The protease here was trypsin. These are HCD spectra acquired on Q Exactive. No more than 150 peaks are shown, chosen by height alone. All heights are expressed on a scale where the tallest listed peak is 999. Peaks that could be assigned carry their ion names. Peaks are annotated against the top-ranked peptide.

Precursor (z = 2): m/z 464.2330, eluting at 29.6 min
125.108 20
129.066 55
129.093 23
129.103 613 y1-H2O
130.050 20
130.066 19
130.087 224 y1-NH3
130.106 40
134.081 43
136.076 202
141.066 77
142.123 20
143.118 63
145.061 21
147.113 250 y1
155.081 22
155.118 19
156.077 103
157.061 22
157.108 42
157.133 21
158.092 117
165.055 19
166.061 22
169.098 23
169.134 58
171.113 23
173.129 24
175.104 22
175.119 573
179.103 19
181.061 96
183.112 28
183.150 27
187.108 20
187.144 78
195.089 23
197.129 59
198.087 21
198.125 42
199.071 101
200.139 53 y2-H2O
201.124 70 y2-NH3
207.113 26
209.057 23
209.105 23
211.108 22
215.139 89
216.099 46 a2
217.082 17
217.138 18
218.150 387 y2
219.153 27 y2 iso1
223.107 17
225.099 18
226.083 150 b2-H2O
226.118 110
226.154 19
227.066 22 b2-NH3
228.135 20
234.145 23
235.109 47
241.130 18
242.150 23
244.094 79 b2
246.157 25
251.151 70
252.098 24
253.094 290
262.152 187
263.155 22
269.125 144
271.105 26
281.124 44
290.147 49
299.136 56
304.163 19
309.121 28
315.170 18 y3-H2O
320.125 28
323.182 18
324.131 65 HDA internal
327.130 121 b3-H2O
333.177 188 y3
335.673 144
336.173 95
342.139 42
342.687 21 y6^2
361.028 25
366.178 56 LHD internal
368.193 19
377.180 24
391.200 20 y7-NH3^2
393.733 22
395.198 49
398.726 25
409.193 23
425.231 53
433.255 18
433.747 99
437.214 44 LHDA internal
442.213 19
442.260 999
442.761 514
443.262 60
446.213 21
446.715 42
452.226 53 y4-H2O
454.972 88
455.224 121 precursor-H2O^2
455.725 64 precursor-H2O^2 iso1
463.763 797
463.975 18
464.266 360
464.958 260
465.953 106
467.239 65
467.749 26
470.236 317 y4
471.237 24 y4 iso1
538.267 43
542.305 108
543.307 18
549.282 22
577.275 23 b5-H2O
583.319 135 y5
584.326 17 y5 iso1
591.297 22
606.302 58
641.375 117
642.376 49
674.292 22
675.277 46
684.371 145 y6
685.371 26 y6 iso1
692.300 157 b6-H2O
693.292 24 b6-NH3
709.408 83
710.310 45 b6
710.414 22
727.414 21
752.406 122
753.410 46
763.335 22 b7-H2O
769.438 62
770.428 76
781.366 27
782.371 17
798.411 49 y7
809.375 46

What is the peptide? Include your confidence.
ENTLHDAK
Certainty: 0.99

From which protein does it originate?
Phakinin (BFSP2, Q13515), residues 346 to 353.

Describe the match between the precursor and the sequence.
Error +6.1 ppm vs. calculated m/z 464.2302.

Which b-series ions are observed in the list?
b2 and b6.